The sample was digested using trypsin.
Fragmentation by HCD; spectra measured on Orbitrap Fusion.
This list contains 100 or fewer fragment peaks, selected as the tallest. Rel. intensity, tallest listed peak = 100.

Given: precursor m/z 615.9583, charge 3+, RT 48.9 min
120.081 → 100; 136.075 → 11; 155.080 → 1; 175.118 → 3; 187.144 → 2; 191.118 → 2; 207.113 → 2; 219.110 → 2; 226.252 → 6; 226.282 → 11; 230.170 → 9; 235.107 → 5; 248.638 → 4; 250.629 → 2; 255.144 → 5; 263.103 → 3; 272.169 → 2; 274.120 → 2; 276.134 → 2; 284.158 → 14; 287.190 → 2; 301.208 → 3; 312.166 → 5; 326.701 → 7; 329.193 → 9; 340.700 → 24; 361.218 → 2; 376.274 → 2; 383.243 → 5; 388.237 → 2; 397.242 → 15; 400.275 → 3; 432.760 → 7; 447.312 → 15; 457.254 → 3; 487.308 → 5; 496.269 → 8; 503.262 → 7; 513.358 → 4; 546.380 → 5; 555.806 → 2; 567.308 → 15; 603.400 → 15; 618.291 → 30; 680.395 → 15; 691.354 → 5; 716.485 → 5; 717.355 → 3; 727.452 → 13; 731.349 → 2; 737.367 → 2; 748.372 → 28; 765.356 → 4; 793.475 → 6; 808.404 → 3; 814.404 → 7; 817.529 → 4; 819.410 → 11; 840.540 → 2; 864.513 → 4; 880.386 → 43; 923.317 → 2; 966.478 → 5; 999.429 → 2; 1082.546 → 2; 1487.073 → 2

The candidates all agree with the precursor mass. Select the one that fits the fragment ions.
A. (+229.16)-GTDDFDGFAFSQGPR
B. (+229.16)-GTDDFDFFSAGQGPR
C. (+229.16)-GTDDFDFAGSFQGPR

The peptide is (+229.16)-GTDDFDFAGSFQGPR (C).

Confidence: very strong
Ion assignments: imm F 120.081; internal GP 155.080; y1 175.118; internal FA-CO 191.118; internal SF-CO 207.113; internal FA 219.110; tag ion 230.170; internal SF 235.107; y2-NH3 255.144; internal DF 263.103; y2 272.169; internal FQ 276.134; b1 287.190; y3-NH3 312.166; y3 329.193; b2 388.237; y4 457.254; b3 503.262; b4 618.291; y6 691.354; y7-NH3 731.349; a5 737.367; y7 748.372; b5 765.356; y8 819.410; b6 880.386; y9 966.478